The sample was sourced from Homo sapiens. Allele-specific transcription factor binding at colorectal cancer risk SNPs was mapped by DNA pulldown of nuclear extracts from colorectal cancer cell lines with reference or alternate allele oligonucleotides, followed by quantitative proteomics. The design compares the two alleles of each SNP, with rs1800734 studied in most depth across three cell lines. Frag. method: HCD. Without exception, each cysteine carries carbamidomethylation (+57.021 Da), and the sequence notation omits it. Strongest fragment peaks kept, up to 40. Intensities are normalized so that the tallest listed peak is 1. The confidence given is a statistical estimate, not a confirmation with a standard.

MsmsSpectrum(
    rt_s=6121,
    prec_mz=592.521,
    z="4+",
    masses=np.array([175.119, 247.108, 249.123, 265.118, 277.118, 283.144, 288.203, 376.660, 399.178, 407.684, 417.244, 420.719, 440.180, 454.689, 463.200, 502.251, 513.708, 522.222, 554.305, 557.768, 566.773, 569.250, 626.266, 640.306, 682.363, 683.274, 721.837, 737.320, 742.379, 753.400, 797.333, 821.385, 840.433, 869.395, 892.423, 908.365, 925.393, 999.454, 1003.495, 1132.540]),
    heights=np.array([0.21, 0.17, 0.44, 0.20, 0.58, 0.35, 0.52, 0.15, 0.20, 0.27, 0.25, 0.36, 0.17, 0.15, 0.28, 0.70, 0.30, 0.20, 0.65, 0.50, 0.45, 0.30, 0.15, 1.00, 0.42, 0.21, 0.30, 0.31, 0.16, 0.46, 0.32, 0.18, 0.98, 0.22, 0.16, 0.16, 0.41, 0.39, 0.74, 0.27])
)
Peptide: TCHGLGGNQYFEYSAQHEIR
Confidence: 99%
Close rivals: none close
Molecular formula: C102H147N31O33S
Calculated mass: 2366.0498 Da
Matched intensity: 76%
Backbone bonds with an ion: 14 of 19
Precursor neutral mass: 2366.055 Da
Fragment ions: 175.119 y1; 288.203 y2; 417.244 y3; 554.305 y4; 682.363 y5; 753.400 y6; 840.433 y7; 420.719 y7²⁺; 1003.495 y8; 502.251 y8²⁺; 1132.540 y9; 566.773 y9²⁺; 640.306 y10²⁺; 721.837 y11²⁺; 569.250 b5; 626.266 b6; 797.333 b8; 925.393 b9; 463.200 b9²⁺; 557.768 y9-H2O²⁺; 908.365 b9-NH3; 454.689 b9-NH3²⁺; 249.123 internal FE-CO; 277.118 internal FE; 440.180 internal YFE